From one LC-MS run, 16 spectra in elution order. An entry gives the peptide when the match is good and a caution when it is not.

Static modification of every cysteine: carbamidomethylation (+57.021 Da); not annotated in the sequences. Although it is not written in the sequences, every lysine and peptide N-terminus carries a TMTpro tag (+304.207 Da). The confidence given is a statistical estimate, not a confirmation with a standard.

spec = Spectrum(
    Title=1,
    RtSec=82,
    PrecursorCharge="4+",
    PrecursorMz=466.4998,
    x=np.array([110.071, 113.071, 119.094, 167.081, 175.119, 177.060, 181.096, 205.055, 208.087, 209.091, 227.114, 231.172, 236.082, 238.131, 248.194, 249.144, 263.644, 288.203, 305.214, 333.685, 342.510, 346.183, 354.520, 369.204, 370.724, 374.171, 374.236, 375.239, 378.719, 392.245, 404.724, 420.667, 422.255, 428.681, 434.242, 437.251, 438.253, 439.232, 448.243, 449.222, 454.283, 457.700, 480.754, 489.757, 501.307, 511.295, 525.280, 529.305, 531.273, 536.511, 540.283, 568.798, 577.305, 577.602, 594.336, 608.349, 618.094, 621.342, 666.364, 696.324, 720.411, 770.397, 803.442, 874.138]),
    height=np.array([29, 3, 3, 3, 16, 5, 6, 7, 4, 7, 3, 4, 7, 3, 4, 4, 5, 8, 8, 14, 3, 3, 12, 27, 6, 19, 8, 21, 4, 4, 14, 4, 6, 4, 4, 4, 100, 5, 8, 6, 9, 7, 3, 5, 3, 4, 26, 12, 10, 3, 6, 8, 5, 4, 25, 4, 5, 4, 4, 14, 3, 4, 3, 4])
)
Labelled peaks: imm(H) = 110.071, b4^2+ = 369.204, y6 = 594.336, y1 = 175.119, b5^2+ = 404.724, b3^2+ = 333.685, b2 = 529.305, b6^2+ = 448.243, tag ion = 305.214, b8-18^2+ = 540.283, b7-18^2+ = 489.757, b6-18^2+ = 439.232, y6-17 = 577.305, y9^2+ = 434.242, y5^2+ = 249.144, b1 = 392.245, b3 = 666.364, b2-18 = 511.295, a2 = 501.307
Matches:
1. SHHAASTTTAPT(-18.01)PAAR	60%
2. SHHAAS(-18.01)TTTAPTPAAR	15%
3. SHHAAST(-18.01)TTAPTPAAR	10%
4. other	15%
Positional isomers that this scan does not fully resolve.
Neutral mass: 1861.970 Da

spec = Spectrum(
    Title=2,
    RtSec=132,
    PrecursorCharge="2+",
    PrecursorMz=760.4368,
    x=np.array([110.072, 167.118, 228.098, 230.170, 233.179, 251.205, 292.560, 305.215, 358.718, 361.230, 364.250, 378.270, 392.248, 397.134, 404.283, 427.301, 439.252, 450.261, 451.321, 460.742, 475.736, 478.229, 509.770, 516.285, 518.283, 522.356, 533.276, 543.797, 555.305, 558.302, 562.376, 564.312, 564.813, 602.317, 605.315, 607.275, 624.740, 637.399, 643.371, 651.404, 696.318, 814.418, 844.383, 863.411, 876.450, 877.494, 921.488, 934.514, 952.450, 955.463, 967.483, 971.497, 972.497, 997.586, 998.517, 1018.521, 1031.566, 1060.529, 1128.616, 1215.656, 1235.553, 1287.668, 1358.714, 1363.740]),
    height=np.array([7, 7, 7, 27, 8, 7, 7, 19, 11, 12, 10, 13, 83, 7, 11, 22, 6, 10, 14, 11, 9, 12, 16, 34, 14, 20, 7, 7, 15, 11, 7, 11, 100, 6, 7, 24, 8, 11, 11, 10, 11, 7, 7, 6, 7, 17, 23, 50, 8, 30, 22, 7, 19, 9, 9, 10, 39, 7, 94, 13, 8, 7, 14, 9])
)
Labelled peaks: y8^2+ = 564.813, y8 = 1128.616, b1 = 392.248, y6 = 934.514, y7 = 1031.566, y7^2+ = 516.285, internal PPGPEE = 607.275, y2 = 522.356, tag ion = 305.215, y5 = 877.494, y1 = 451.321, internal PPGPE = 478.229, b4 = 643.371, a1 = 364.250, y3 = 651.404, b7 = 998.517, y5^2+ = 439.252
Matches:
1. SPPGPEEAK	99%
Calculated mass: 1518.8539 Da; Mass error: +3.4 ppm; From protein: Inositol-trisphosphate 3-kinase B (ITPKB, P27987); Position in protein: 120-128; Neutral mass: 1518.859 Da; Specificity: one end was not made by the enzyme

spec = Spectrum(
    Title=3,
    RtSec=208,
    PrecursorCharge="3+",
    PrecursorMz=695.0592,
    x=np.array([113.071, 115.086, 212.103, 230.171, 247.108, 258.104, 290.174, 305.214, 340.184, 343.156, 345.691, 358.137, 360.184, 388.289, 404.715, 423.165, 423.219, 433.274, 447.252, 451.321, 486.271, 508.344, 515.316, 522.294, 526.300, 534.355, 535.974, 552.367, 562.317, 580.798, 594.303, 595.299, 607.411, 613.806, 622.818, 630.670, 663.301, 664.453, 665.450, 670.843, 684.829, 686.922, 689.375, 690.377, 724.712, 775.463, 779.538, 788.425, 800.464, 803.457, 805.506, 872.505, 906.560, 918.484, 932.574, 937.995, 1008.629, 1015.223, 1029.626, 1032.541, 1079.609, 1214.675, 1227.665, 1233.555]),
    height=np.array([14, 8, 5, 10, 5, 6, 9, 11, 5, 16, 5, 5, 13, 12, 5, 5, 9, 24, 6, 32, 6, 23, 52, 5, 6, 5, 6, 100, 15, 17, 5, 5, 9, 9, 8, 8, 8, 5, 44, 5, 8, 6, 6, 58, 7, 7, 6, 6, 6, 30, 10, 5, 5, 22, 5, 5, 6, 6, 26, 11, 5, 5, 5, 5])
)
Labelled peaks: y2 = 552.367, b3 = 690.377, y3 = 665.450, y1 = 451.321, b4 = 803.457, b1 = 433.274, b5 = 918.484, b2 = 562.317, b6 = 1032.541, tag ion = 305.214, a4 = 775.463, precursor-17^3+ = 689.375, y2-18 = 534.355
Matches:
1. QEQIDNQ(+0.98)TRITK	60%
2. QEQIDN(+0.98)QTRITK	25%
3. other	15%
From protein: Spectrin alpha chain, non-erythrocytic 1 (SPTAN1, Q13813); Position in protein: 1046-1057; Neutral mass: 2082.156 Da

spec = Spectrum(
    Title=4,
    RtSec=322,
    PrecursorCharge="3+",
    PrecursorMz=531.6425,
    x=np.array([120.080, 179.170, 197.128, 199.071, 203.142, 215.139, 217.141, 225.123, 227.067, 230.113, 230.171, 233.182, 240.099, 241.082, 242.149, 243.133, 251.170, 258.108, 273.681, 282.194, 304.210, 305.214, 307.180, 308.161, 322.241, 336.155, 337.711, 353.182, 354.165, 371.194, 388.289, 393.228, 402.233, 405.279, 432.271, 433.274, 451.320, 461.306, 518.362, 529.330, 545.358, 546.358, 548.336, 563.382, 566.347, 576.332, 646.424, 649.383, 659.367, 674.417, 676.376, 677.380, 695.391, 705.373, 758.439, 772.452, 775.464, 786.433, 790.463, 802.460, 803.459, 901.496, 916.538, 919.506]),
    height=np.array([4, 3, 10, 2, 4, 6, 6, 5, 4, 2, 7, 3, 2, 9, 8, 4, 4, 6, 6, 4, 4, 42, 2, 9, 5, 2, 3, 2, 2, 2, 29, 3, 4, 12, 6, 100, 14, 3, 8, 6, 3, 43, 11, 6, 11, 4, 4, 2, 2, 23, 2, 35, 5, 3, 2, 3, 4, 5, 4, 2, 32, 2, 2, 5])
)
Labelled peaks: b1 = 433.274, b2 = 546.358, tag ion = 305.214, y3 = 677.380, b4 = 803.459, b3 = 674.417, y1 = 451.320, a1 = 405.279, y2 = 566.347, y2-18 = 548.336, internal LE(-18.01)-28 = 197.128, a2 = 518.362, internal LQ = 242.149, b2-17 = 529.330, internal EL-28 = 215.139, internal QE = 258.108, internal LE(-18.01) = 225.123, y5 = 919.506, b4-17 = 786.433, internal E(-18.01)D = 227.067, y4 = 790.463, a3 = 646.424, a4 = 775.464, internal EL = 243.133, y4-18 = 772.452, internal E(-18.01)D-28 = 199.071, y3-18 = 659.367, y5-18 = 901.496, internal QE-18 = 240.099, internal ELE(-18.01)-18 = 336.155, internal ELE(-18.01) = 354.165, internal QE-28 = 230.113, b5 = 916.538, internal LQE = 371.194, internal LQE-18 = 353.182
Matches:
1. QLQELE(-18.01)DK	75%
2. QLQELED(-18.01)K	10%
Positional isomers that this scan does not fully resolve.
From protein: Neurofilament light polypeptide (NEFL, P07196); Position in protein: 332-339; Neutral mass: 1591.906 Da

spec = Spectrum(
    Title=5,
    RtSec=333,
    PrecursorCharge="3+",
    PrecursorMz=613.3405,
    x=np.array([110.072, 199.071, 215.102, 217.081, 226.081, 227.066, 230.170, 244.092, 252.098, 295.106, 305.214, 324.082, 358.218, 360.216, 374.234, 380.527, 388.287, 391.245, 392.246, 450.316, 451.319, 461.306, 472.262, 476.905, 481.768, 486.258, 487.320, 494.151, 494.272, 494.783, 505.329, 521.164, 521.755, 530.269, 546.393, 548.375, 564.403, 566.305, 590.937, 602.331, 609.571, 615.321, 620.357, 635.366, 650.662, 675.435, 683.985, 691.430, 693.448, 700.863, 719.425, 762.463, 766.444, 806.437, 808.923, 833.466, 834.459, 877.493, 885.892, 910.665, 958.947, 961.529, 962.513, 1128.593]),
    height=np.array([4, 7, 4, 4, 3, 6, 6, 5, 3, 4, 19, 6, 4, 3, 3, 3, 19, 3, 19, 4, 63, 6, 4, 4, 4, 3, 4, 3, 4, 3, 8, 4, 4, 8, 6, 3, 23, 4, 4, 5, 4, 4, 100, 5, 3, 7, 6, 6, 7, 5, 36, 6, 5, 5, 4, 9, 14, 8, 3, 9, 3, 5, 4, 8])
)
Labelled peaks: b3 = 620.357, y1 = 451.319, b4 = 719.425, y2 = 564.403, tag ion = 305.214, b1 = 392.246, b5 = 833.466, b2 = 505.329, y5 = 877.493, y3 = 693.448, y3-18 = 675.435, internal S(-18.01)E = 199.071, a4 = 691.430, y4 = 762.463, y2-18 = 546.393, internal QD = 244.092, b6 = 961.529, y6-18^2+ = 494.272, internal DV = 215.102, b2-18 = 487.320
Matches:
1. SLDVNQDS(-18.01)ELK	75%
2. SLDVNQDSE(-18.01)LK	5%
3. SLDVNQD(-18.01)SELK	5%
Positional isomers that this scan does not fully resolve.
From protein: Protein S100-A13 (S100A13, Q99584); Position in protein: 62-72; Neutral mass: 1837.000 Da

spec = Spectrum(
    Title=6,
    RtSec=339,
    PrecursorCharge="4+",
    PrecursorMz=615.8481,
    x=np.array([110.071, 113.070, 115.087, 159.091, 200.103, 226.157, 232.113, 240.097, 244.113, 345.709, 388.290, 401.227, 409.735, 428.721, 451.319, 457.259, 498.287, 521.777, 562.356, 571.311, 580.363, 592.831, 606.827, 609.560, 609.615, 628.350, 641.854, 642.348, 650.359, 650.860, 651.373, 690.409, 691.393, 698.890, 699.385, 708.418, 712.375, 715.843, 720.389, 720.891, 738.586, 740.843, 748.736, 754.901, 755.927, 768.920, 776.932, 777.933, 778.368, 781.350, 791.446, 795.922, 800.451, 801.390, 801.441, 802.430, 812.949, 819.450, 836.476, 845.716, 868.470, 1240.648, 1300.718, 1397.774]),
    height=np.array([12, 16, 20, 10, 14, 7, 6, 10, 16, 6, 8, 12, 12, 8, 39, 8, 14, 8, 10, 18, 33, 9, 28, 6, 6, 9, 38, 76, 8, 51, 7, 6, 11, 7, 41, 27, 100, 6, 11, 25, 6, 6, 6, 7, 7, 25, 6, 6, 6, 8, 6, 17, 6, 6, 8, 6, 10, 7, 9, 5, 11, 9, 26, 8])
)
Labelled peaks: b9^2+ = 642.348, y1 = 451.319, y2 = 580.363, b8^2+ = 606.827, y3 = 708.418, b7^2+ = 571.311, b10^2+ = 720.389, b13-17^2+ = 868.470, y3-17 = 691.393, a2 = 562.356, b5^2+ = 457.259, b6^2+ = 521.777, y9-18^2+ = 651.373, y4-18 = 819.450, y3-18 = 690.409, b11^2+ = 776.932, y3-18^2+ = 345.709
Matches:
1. ERPPEEVAARLAQ(+0.98)QEK	65%
2. ERPPEEVAARLAQQEK picked at isotope +1	20%
A deamidated peptide is hard to tell from a heavier isotope of the unmodified one.
From protein: MICOS complex subunit MIC60 (IMMT, Q16891); Position in protein: 196-211; Neutral mass: 2459.363 Da

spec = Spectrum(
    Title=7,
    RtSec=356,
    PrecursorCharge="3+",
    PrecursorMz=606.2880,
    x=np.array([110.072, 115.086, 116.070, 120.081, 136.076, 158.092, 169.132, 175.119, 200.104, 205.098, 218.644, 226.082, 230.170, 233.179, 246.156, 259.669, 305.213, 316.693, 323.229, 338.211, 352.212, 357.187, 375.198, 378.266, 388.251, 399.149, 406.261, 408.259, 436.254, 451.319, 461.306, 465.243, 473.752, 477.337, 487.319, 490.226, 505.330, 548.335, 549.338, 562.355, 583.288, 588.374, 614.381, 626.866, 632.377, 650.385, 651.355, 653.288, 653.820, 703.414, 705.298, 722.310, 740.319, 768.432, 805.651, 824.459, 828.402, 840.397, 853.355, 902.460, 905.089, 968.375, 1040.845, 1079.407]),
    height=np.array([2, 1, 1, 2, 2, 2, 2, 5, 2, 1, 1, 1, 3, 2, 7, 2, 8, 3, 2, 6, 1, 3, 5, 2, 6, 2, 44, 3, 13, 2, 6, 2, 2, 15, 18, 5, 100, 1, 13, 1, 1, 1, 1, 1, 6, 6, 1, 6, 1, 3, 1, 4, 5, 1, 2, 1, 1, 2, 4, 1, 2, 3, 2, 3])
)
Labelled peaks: b1 = 436.254, b2 = 549.338, tag ion = 305.213, y2 = 246.156, b3 = 650.385, b3-18 = 632.377, y5 = 653.288, y1 = 175.119, y4 = 490.226, y6 = 740.319, y3 = 375.198, y6-18 = 722.310, y7-18 = 853.355, y3-18 = 357.187, y8 = 968.375, a1 = 408.259, b4-18 = 703.414, y9-17 = 1079.407, imm(Y) = 136.076, y1-17 = 158.092
Matches:
1. MLTAQD(-18.01)MSYDEAR	70%
2. MLT(-18.01)AQDMSYDEAR	15%
3. other	15%
Positional isomers that this scan does not fully resolve.
From protein: Spectrin beta chain, non-erythrocytic 1 (SPTBN1, Q01082); Position in protein: 1295-1307; Neutral mass: 1815.842 Da

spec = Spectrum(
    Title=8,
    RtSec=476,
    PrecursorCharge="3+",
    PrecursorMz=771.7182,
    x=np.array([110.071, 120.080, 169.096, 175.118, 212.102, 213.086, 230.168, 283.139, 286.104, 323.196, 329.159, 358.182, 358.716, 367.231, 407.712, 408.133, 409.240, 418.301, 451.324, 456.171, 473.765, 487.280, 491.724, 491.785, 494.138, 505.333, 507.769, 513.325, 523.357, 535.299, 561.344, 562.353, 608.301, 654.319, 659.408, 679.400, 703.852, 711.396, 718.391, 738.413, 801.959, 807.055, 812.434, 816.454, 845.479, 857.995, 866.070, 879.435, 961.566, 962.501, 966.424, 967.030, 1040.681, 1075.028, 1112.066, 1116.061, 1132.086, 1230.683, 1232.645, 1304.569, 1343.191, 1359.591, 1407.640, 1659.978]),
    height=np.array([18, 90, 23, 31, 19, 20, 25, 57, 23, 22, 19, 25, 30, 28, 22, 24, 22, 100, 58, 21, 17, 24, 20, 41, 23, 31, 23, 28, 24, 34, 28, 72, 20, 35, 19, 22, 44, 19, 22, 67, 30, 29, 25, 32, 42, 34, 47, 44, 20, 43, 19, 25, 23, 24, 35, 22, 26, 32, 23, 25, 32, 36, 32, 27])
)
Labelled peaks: b1 = 418.301, imm(F) = 120.080, b3 = 562.353, internal PGQ = 283.139, y7 = 879.435, y4 = 535.299, b2 = 505.333, y1 = 175.118, internal GPG = 212.102, b4 = 659.408
Matches:
1. LSGPGQFAENETNEVNFR	75%
2. other	25%
Neutral mass: 2312.133 Da

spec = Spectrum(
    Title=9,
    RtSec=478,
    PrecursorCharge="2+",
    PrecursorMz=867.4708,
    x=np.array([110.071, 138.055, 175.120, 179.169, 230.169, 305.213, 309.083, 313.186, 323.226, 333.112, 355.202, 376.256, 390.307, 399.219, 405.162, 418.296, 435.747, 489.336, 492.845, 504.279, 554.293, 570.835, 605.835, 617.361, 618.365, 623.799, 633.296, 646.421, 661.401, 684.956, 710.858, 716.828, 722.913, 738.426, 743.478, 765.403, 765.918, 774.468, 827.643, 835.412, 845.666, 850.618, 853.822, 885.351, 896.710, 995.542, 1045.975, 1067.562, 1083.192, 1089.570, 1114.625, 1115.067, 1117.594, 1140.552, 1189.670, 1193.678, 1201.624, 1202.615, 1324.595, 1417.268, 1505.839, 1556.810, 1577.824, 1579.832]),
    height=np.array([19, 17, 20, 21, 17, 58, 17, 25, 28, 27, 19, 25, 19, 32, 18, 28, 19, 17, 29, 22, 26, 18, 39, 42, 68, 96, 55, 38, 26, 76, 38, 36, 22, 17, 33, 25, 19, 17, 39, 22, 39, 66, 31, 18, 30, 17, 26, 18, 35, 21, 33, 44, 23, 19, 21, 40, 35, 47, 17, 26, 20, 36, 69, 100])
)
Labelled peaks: tag ion = 305.213, y5 = 617.361, b3 = 646.421, y10 = 1201.624, b1 = 418.296, b7 = 1117.594, y4 = 504.279, y1 = 175.120, a1 = 390.307, b4 = 774.468
Matches:
1. LDLQNNDISELR	90%
Calculated mass: 1732.9280 Da; Mass error: -0.6 ppm; From protein: Biglycan (BGN, P21810); Position in protein: 95-106; Neutral mass: 1732.927 Da; Specificity: one end was not made by the enzyme

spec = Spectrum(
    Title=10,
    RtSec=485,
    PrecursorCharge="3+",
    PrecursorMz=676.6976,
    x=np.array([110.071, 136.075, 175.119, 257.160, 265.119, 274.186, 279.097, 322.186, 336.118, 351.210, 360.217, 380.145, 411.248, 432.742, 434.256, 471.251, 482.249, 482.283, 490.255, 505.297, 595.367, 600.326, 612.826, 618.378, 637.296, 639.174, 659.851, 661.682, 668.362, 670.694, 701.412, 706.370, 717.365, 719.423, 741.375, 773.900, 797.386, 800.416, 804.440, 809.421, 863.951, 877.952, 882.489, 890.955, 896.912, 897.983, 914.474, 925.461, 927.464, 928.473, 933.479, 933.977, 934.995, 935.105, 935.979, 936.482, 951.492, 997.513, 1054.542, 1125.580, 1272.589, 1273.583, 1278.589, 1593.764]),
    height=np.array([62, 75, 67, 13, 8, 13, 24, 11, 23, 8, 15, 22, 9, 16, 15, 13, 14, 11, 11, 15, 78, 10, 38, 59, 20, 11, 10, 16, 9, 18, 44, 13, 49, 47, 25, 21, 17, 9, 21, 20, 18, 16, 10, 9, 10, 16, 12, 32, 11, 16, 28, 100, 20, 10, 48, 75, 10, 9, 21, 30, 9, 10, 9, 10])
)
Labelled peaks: no assignments
Matches: none found
Neutral mass: 2027.071 Da

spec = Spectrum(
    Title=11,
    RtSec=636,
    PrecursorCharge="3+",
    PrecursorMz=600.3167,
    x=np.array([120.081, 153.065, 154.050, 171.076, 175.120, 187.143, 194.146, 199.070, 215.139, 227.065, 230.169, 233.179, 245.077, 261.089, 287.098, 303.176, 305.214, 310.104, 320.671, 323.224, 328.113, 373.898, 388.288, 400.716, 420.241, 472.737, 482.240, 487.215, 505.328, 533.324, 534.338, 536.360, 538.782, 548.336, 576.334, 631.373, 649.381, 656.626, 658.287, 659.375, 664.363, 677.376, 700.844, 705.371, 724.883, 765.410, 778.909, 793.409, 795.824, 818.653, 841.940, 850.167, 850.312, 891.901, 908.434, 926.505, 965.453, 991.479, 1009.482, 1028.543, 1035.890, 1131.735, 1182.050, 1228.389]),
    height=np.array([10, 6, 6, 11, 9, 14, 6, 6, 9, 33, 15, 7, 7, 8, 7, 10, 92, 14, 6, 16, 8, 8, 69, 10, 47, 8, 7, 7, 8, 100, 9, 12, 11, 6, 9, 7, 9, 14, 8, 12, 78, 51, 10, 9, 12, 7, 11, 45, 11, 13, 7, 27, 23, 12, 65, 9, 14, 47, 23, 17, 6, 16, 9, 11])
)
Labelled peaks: b2 = 533.324, tag ion = 305.214, b3 = 664.363, b5 = 908.434, y3 = 677.376, b1 = 420.241, b6-18 = 991.479, b4 = 793.409, internal ED(-18.01) = 227.065, b6 = 1009.482, internal TI-28 = 187.143, internal TI = 215.139, internal ME = 261.089, a2 = 505.328, internal ED = 245.077, a4 = 765.410, y2 = 548.336, internal ED(-18.01)-28 = 199.070
Matches:
1. DIMEDTIED(-18.01)K	75%
2. DIMEDTIE(-18.01)DK	15%
Positional isomers that this scan does not fully resolve.
From protein: Syntaxin-binding protein 1 (STXBP1, P61764); Position in protein: 484-493; Neutral mass: 1797.928 Da

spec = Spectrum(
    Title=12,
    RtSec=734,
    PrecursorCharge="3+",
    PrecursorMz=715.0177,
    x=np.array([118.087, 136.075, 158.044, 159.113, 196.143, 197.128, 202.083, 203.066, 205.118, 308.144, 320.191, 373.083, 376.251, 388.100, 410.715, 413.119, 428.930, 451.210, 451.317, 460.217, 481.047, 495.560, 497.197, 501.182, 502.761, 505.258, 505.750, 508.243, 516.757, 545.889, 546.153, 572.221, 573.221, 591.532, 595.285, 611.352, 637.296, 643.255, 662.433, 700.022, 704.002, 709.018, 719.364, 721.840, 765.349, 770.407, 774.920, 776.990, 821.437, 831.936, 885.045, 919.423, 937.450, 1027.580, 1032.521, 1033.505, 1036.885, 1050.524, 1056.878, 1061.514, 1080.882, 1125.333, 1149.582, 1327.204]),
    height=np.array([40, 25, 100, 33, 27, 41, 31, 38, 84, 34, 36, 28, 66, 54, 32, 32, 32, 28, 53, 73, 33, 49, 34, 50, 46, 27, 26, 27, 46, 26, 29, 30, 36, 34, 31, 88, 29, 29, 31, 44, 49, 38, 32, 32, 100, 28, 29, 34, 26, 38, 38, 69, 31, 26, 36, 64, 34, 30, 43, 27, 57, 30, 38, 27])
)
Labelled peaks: b4 = 765.349, y2 = 205.118, b6-18 = 919.423, b1 = 376.251, b7-17 = 1033.505, y1 = 118.087, b8 = 1149.582, precursor-18^3+ = 709.018, b7-18 = 1032.521, b6 = 937.450, b7 = 1050.524
Matches:
1. ACNDATLVQITSNMDSV	80%
2. other	20%
Neutral mass: 2142.031 Da

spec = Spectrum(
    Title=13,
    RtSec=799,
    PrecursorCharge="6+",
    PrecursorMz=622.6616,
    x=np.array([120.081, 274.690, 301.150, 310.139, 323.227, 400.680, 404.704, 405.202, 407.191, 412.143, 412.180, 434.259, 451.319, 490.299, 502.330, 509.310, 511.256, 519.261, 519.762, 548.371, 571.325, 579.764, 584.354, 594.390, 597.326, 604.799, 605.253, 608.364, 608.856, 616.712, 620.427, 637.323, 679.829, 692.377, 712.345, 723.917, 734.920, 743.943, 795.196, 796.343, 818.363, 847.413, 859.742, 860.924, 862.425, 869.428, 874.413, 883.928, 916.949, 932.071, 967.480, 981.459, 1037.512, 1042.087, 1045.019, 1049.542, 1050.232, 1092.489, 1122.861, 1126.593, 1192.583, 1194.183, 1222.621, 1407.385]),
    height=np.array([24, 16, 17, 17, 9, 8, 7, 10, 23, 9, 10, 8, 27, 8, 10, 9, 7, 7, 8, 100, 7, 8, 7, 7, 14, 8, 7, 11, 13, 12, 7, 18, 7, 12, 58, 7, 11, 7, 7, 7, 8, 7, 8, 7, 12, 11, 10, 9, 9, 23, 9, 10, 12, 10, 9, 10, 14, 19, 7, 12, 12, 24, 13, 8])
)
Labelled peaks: y2 = 548.371, b3 = 712.345, y1 = 451.319, imm(F) = 120.081, internal PPPD = 407.191, internal PPD = 310.139, y2^2+ = 274.690, b2 = 597.326, b6 = 1037.512, internal PGEQ = 412.180, b13-17^2+ = 874.413, b1 = 434.259, y10^2+ = 723.917, b12^2+ = 847.413
Matches:
1. EYDPVEARQ(+0.98)GQDAIPPPDPGEQIFNLPK picked at isotope +1	35%
2. EYDPVEARQGQ(+0.98)DAIPPPDPGEQIFNLPK picked at isotope +1	35%
3. EYDPVEARQGQDAIPPPDPGEQIFNLPK picked at isotope +2	15%
4. other	15%
A deamidated peptide is hard to tell from a heavier isotope of the unmodified one.
From protein: Microtubule-associated protein RP/EB family member 2 (MAPRE2, Q15555); Position in protein: 166-193; Neutral mass: 3729.926 Da (M+1 peak)

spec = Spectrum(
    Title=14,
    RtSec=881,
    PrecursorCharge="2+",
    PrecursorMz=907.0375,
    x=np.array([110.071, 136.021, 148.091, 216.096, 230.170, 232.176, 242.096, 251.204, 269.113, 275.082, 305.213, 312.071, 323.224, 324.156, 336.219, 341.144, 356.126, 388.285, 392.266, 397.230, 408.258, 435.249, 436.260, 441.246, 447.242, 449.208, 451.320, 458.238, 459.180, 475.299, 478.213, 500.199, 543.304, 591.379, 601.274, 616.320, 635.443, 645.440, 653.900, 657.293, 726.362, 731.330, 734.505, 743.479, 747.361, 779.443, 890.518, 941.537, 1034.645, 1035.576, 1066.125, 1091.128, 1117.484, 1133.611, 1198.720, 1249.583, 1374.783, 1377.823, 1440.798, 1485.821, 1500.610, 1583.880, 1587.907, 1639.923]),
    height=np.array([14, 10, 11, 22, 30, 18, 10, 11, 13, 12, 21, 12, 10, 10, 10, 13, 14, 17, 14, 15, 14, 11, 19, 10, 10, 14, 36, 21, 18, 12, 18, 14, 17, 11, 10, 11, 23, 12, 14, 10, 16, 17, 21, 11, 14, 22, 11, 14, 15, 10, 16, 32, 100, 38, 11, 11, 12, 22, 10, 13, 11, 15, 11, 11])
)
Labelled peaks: y1 = 451.320, y3 = 635.443, y9 = 1377.823, b4 = 779.443, y4 = 734.505, tag ion = 305.213, b1 = 436.260, y6 = 1034.645, a1 = 408.258
Matches:
1. MPVFNWVALK	99%
Calculated mass: 1812.0617 Da; Mass error: -0.7 ppm; From protein: Formin-like protein 2 (FMNL2, Q96PY5); Position in protein: 626-635; Neutral mass: 1812.060 Da

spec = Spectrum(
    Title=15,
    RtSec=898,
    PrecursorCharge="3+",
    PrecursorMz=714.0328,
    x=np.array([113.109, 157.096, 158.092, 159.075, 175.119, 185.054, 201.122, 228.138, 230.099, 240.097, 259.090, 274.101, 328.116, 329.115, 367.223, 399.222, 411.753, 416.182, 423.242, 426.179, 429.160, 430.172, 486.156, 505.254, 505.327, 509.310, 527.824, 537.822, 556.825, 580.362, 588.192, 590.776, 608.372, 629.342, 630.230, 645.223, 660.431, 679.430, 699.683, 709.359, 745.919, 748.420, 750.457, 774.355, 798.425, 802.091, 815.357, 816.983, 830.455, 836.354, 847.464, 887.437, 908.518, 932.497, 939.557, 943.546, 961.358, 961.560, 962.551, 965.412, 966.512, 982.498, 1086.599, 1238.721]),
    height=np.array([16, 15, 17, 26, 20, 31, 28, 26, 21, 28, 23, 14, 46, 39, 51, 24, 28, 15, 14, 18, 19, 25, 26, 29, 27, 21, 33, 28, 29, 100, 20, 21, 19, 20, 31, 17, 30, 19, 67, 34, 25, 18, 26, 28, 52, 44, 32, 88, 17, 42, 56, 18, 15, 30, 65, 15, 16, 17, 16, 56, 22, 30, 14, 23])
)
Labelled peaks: y7 = 836.354, y4 = 505.254, b2 = 505.327, y1 = 175.119, b5-18 = 830.455, y1-17 = 158.092, b6 = 961.560, b6-18 = 943.546
Matches:
1. SLLDDLLTESEDMAQR	70%
2. other	30%
Neutral mass: 2139.077 Da

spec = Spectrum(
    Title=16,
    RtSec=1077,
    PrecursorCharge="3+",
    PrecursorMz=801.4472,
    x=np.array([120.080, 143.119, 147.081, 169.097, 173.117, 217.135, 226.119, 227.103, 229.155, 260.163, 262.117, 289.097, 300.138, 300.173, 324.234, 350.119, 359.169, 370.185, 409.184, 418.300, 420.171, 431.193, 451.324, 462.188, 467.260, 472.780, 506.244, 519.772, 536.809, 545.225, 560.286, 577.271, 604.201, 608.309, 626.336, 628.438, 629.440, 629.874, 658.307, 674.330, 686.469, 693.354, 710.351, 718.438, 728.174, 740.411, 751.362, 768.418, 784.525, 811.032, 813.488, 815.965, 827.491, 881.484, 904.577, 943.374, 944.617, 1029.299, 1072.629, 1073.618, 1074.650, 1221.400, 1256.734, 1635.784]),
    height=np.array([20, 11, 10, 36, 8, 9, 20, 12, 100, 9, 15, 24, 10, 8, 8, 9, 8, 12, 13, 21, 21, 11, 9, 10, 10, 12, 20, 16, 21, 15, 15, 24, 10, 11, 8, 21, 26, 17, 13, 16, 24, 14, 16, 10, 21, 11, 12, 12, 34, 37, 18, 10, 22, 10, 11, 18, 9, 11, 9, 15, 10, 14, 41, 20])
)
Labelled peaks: y2 = 229.155, b10 = 1256.734, b5 = 784.525, internal CAG = 289.097, b1 = 418.300, b3 = 628.438, internal PFNF = 506.244, imm(F) = 120.080, internal PFNFPA = 674.330, internal PAM = 300.138, b8 = 1072.629
Matches:
1. LPLGVCAGIAPFNFPAMIPL	90%
Calculated mass: 2401.3227 Da; Mass error: -1.2 ppm; From protein: Methylmalonate-semialdehyde/malonate-semialdehyde dehydrogenase [acylating], mitochondrial (ALDH6A1, Q02252); Position in protein: 174-193; Neutral mass: 2401.320 Da; Specificity: one end was not made by the enzyme

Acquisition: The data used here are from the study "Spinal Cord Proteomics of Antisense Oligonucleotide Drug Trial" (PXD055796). Organism(s): Homo sapiens. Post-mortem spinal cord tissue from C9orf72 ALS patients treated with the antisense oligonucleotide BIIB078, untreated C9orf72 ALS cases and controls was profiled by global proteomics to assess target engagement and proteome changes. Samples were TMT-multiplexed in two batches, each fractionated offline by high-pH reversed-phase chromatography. Sample details: run type: fraction series; material: spinal cord tissue; extract: high-pH reversed-phase peptide fraction; fraction: 60. The peptides result from digestion with trypsin. MS2 spectra: HCD, acquired on Orbitrap Astral.